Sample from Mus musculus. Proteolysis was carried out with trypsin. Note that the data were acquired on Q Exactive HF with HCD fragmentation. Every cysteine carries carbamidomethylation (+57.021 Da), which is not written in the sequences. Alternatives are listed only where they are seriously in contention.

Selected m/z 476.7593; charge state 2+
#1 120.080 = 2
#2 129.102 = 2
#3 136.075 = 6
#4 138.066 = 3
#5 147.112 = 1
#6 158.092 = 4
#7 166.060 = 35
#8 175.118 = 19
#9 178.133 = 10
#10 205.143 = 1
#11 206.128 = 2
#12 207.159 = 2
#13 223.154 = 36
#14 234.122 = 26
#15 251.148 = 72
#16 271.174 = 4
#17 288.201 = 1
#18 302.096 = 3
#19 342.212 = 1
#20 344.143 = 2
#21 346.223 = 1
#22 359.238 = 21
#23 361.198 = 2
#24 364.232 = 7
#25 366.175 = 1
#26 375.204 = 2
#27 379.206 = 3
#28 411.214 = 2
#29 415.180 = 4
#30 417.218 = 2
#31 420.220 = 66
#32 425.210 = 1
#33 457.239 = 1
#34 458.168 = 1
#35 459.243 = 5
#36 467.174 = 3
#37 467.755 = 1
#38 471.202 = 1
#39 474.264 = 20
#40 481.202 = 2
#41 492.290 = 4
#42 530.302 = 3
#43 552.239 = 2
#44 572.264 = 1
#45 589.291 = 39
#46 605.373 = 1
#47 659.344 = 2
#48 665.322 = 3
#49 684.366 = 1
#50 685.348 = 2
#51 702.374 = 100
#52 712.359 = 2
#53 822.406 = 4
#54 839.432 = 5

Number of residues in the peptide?
8 residues in total.

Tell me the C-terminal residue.
Residue: arginine (R).

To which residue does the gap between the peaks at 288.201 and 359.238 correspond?
gap=71.037; residue=alanine (A); residue mass=71.037

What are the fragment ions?
y1-NH3 (158.09); y1 (175.12); a2 (223.15); b2 (251.15); y2-NH3 (271.17); y2 (288.20); int. DDA (302.10); y3-NH3 (342.21); int. LDD (344.14); b3-H2O (346.22); y3 (359.24); b3 (364.23); int. HLD (366.18); y7-H2O²⁺ (411.21); int. LDDA (415.18); y7²⁺ (420.22); y4-NH3 (457.24); parent-H2O²⁺ (467.76); y4 (474.26); int. HLDD (481.20); y5-NH3 (572.26); y5 (589.29); b6 (665.32); y6-H2O (684.37); y6-NH3 (685.35); y6 (702.37); y7-NH3 (822.41); y7 (839.43)

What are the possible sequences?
{"LHLDDALR": 0.99}

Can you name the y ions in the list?
y1, y2, y3, y4, y5, y6 and y7.